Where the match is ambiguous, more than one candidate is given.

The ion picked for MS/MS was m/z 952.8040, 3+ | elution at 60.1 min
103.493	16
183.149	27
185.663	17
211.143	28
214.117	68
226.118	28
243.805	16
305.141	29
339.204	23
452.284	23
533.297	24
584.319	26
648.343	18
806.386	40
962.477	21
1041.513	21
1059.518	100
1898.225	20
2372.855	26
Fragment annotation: 183.15 [int(PI-CO)] | 211.14 [int(PI)] | 226.12 [int(QP)] | 339.20 [int(IQP)] | 452.28 [int(PIIQ)] | 533.30 [y5] | 584.32 [b5] | 806.39 [y8] | 962.48 [y10] | 1041.51 [y11-H2O] | 1059.52 [y11]
Best candidate: MEPIIQPFPGAISPSC(cam)APGVTGDSGLEK at M+1
Est. probability: 60%
Lower-ranked matches: none

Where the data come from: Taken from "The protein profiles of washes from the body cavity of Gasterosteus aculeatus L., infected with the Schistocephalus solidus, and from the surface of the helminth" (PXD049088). Species in the dataset: Gasterosteus aculeatus and Schistocephalus solidus. Cleaved with trypsin. What were the spectra measured on? Q Exactive HF-X.